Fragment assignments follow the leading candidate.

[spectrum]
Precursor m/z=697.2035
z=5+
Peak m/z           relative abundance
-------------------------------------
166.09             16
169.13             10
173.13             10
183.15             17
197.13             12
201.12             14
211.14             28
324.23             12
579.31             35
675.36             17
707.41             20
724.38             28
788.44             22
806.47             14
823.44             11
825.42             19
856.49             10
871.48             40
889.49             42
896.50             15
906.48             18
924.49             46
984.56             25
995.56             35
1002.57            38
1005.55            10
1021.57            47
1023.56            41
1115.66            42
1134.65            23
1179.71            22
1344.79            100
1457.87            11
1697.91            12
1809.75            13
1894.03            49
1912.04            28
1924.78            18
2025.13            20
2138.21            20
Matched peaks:
- 1344.79: y12
- 1894.03: b20-18
- 1021.57: y9
- 924.49: b9
- 1023.56: b10
- 995.56: a10
- 579.31: y5
- 724.38: b7
- 1912.04: b20
- 211.14: int IP
- 1134.65: y10
- 2138.21: b22
- 707.41: y6
- 2025.13: b21
- 825.42: b8
- 906.48: b9-18
- 183.15: int IP-28
- 166.09: y1
- 896.50: a9
- 201.12: int TV
- 324.23: int IIP
- 1697.91: b18
- 197.13: int VP
- 1457.87: y13
- 1005.55: b10-18
- 173.13: int TV-28
- 169.13: int VP-28
Proposed peptide: KGHDASKTVVPVVGGHAGITIIPLLSQVKPSTKF
Est. probability: 90%
Elemental formula: C159H265N43O44 | Monoisotopic mass: 3480.9821 Da | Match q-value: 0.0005 | Order taken from the database: K1-K7, P11-G18, I19-T20, P23-L24, S26-V28, P30-K33

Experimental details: The sample was prepared from Caenorhabditis elegans. Sample details: strain: syp-4::ha(ie29); gfp::cosa-1(meIs8); genotype: HA-tagged SYP-4, GFP-tagged COSA-1; material: meiotic nuclei from germline; time: young adult (48 hours after L1); medium: peptone-enriched nematode growth medium with E. coli OP50; treatment: bait: anti-HA antibody (SYP-4::HA); extract: anti-HA immunoprecipitation, in-gel digestion. The protease used was chymotrypsin.